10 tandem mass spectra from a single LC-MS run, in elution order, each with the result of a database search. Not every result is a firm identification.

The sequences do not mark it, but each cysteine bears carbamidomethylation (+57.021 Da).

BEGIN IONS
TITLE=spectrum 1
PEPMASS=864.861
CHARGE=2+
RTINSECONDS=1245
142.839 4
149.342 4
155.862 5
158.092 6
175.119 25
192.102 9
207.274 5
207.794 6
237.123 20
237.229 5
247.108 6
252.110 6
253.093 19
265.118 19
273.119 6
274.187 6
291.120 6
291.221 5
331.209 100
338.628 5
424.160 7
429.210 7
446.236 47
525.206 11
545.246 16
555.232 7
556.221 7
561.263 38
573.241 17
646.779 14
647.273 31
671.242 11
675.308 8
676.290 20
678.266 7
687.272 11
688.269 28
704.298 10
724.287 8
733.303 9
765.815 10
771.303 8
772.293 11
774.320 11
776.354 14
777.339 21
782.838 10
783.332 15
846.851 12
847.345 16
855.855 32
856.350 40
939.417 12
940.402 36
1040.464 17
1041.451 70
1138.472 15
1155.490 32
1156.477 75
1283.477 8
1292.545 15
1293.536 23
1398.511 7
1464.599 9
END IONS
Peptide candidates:
* YTGNHDTYTN(+0.98)DDGVR, 99%
Formula: C71H101N21O30
Explained peaks: 158.09 y_1-NH3 | 175.12 y_1 | 237.12 a_2 | 247.11 b_2-H2O | 252.11 NH internal | 253.09 HD internal | 265.12 b_2 | 273.12 TGN internal | 274.19 y_2 | 331.21 y_3 | 424.16 GNHD internal | 429.21 y_4-NH3 | 446.24 y_4 | 545.25 a_5 | 555.23 b_5-H2O | 556.22 b_5-NH3 | 561.26 y_5 | 573.24 b_5 | 647.27 y_11²⁺ | 671.24 b_6-NH3 | 676.29 y_6 | 688.27 b_6 | 704.30 y_12²⁺ | 724.29 y_13-NH3²⁺ | 771.30 b_7-H2O | 772.29 b_7-NH3 | 774.32 y_14-H2O²⁺ | 777.34 y_7 | 783.33 y_14²⁺ | 855.86 precursor-H2O²⁺ | 856.35 precursor-NH3²⁺ | 940.40 y_8 | 1041.45 y_9 | 1138.47 y_10-H2O | 1156.48 y_10 | 1283.48 b_11 | 1293.54 y_11 | 1398.51 b_12 | 1464.60 y_13

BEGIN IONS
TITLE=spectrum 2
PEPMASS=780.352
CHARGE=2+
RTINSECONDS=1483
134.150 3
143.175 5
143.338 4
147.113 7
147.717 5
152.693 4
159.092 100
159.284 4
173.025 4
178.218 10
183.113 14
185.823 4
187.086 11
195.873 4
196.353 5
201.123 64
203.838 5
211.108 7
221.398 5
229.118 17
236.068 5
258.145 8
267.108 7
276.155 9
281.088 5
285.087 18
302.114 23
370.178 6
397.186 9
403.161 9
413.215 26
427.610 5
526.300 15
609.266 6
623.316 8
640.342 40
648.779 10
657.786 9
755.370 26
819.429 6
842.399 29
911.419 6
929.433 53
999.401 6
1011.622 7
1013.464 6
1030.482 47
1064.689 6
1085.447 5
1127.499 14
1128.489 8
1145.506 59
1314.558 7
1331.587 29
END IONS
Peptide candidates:
* EVWDTSSN(+0.98)NLHEK, 98%
Formula: C66H98N18O26
Explained peaks: 147.11 y_1 | 159.09 W immonium | 201.12 a_2 | 211.11 b_2-H2O | 229.12 b_2 | 258.15 y_2-H2O | 267.11 HE internal | 276.16 y_2 | 302.11 WD internal | 397.19 b_3-H2O | 403.16 WDT internal | 413.22 y_3 | 526.30 y_4 | 623.32 y_5-NH3 | 640.34 y_5 | 657.79 y_11-NH3²⁺ | 755.37 y_6 | 842.40 y_7 | 911.42 y_8-H2O | 929.43 y_8 | 1030.48 y_9 | 1127.50 y_10-H2O | 1128.49 y_10-NH3 | 1145.51 y_10 | 1314.56 y_11-NH3 | 1331.59 y_11

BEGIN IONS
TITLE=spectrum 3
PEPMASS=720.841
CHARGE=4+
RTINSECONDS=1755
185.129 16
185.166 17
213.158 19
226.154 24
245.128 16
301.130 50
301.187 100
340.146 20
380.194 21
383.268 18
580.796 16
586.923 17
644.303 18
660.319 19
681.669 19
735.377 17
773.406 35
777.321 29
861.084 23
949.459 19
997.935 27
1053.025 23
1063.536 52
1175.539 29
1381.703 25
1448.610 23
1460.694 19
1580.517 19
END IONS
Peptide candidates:
* YHAMHHPFTSPKPEDM(+15.99)ALLETEPGK at M+1, 40%
* YHAM(+15.99)HHPFTSPKPEDMALLETEPGK at M+1, 10%
Positional isomers that this scan does not fully resolve.
Explained peaks under the best match: 301.13 b_2 | 301.19 y_3 | 340.15 HAM internal | 660.32 y_6 | 773.41 y_7 | 777.32 b_6

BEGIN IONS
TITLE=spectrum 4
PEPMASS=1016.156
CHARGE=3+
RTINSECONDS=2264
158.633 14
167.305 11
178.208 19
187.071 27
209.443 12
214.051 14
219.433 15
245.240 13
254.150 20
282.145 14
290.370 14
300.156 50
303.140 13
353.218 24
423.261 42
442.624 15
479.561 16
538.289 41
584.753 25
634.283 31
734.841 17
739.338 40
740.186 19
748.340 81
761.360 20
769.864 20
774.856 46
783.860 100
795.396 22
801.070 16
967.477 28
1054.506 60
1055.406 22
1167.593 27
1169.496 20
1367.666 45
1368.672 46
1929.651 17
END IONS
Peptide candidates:
* EGLVLTNHHCGYNAIAELSTAEQN(+0.98)YLK, 90%
Formula: C132H204N36O45S
Explained peaks: 187.07 b_2 | 282.15 b_3-H2O | 300.16 b_3 | 423.26 y_3 | 538.29 y_4 | 739.34 b_13-H2O²⁺ | 748.34 b_13²⁺ | 774.86 b_14-H2O²⁺ | 783.86 b_14²⁺ | 795.40 y_6 | 967.48 y_8 | 1054.51 y_9 | 1167.59 y_10 | 1367.67 y_12 | 1368.67 y_12 iso1

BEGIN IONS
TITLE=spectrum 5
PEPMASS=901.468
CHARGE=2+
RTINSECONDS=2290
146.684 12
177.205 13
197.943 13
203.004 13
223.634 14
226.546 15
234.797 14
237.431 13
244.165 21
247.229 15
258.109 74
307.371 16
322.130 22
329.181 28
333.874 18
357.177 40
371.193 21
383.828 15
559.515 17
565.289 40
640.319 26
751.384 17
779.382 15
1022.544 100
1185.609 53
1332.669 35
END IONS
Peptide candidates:
* GAEVLFYPTAIGW(+15.99)HPK, 35%
Explained peaks: 244.17 y_2 | 258.11 b_3 | 329.18 a_4 | 357.18 b_4 | 565.29 y_4-H2O | 640.32 y_5 | 1022.54 y_9 | 1185.61 y_10 | 1332.67 y_11

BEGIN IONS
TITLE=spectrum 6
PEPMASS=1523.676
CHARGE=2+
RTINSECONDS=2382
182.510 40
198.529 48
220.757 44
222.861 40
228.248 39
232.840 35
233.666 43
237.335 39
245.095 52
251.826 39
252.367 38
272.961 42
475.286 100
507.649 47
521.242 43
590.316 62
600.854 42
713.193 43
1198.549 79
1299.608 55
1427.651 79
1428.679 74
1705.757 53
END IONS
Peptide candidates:
* YPM(+15.99)LTSMQGTDVYN(+0.98)GATGTFSSEDGGTIK at M+1, 90%
Formula: C129H197N31O50S2
Explained peaks: 245.10 PM(+15.99) internal | 475.29 y_5 | 521.24 b_4 | 590.32 y_6 | 1198.55 y_12 | 1299.61 y_13 | 1427.65 y_15 | 1705.76 y_17

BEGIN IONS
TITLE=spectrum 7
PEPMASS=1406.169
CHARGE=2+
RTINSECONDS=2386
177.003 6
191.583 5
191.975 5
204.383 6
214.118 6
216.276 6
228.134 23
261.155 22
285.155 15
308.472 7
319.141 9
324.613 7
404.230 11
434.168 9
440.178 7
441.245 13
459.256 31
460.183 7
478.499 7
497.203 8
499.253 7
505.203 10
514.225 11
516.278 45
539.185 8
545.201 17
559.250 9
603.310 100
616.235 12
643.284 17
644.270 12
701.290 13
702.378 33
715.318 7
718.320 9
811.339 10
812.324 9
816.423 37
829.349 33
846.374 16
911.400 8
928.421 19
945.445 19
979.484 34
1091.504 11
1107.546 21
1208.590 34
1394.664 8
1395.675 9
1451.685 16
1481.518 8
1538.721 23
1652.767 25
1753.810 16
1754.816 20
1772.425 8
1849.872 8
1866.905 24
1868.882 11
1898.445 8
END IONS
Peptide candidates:
* VQGFNDANVLTNSGWTQYNVSGPTNK, 99%
Formula: C122H183N35O42
Specificity: one end was not made by the enzyme
Explained peaks: 214.12 NV internal | 228.13 b_2 | 261.16 y_2 | 285.16 b_3 | 319.14 GFN internal | 434.17 GFND internal | 441.25 y_4-H2O | 459.26 y_4 | 499.25 y_5-NH3 | 516.28 y_5 | 603.31 y_6 | 643.28 b_6-H2O | 644.27 b_6-NH3 | 702.38 y_7 | 816.42 y_8 | 829.35 b_8-NH3 | 846.37 b_8 | 928.42 b_9-NH3 | 945.45 b_9 | 979.48 y_9 | 1107.55 y_10 | 1208.59 y_11 | 1394.66 y_12 | 1395.68 y_12 iso1 | 1451.69 y_13 | 1538.72 y_14 | 1652.77 y_15 | 1753.81 y_16 | 1754.82 y_16 iso1 | 1849.87 y_17-NH3 | 1866.91 y_17

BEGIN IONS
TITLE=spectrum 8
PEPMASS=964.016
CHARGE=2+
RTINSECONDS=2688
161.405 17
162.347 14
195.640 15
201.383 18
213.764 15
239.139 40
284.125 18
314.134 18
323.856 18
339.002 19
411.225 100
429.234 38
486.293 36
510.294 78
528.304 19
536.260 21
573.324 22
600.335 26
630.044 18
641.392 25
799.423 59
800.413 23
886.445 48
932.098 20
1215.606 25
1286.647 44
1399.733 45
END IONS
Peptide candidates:
* (+42.01)-ITATVIADTISPESPELK, 90%
Formula: C85H143N19O31
Explained peaks: 239.14 b_2-H2O | 314.13 SPE internal | 411.23 b_4-H2O | 429.23 b_4 | 486.29 y_4 | 510.29 b_5-H2O | 528.30 b_5 | 573.32 y_5 | 641.39 b_6 | 799.42 y_7 | 886.45 y_8 | 1215.61 y_11 | 1286.65 y_12 | 1399.73 y_13

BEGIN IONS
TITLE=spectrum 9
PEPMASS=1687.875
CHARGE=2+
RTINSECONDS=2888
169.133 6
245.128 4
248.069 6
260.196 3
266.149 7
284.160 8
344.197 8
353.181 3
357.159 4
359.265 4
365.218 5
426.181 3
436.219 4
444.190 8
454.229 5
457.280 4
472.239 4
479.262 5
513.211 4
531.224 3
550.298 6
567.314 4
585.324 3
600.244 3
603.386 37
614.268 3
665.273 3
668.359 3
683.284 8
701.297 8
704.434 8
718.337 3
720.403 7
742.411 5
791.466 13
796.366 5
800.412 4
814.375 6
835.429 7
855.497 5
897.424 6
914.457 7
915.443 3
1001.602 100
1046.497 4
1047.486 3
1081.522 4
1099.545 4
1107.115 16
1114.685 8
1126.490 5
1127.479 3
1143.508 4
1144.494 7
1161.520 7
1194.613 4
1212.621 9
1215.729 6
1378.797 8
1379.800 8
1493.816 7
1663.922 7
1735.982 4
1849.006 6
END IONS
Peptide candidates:
* SCPVSSTITNNPPAVNAGIDYTIPISTPFVLK at M+1, 99%
Formula: C151H241N37O48S
Explained peaks: 245.13 PF internal | 248.07 b_2 | 260.20 y_2 | 266.15 PPA internal | 284.16 PVS internal | 344.20 PFV internal | 357.16 CPV internal | 359.27 y_3 | 365.22 PPAV internal | 426.18 b_4-H2O | 444.19 b_4 | 457.28 PFVL internal | 472.24 PVSST internal | 479.26 PPAVN internal | 513.21 b_5-H2O | 531.22 b_5 | 550.30 PPAVNA internal | 585.32 PVSSTI internal | 600.24 b_6-H2O | 603.39 y_5 | 701.30 b_7-H2O | 704.43 y_6 | 791.47 y_7 | 814.38 b_8-H2O | 1001.60 y_9 | 1107.12 y_21²⁺ | 1114.69 y_10 | 1143.51 b_11-H2O | 1144.49 b_11-NH3 | 1161.52 b_11 | 1215.73 y_11 | 1378.80 y_12 | 1379.80 y_12 iso1 | 1493.82 y_13 | 1663.92 y_15 | 1849.01 y_17

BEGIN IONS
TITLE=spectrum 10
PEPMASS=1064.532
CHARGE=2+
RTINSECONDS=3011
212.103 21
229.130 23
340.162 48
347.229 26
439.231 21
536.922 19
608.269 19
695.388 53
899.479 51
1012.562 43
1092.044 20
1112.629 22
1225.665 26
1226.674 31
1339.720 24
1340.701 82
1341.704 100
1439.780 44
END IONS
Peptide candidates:
* SDFPNQVN(+0.98)NVLGFPYIFR, 60%
* SDFPNQVNN(+0.98)VLGFPYIFR, 20%
Positional isomers that this scan does not fully resolve.
Explained peaks under the best match: 212.10 PN internal | 340.16 PNQ internal | 439.23 PNQV internal | 695.39 y_5 | 899.48 y_7 | 1012.56 y_8 | 1225.67 y_10 | 1226.67 y_10 iso1 | 1340.70 y_11 | 1341.70 y_11 iso1 | 1439.78 y_12

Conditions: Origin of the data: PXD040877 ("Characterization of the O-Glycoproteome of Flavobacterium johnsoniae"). Material from Flavobacterium johnsoniae UW101 was analysed. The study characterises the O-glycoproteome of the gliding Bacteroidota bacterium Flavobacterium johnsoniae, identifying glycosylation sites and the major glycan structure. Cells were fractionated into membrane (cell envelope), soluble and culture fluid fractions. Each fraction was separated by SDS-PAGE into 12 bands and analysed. The proteins underwent trypsin digestion. Source instrument: Orbitrap Fusion Lumos.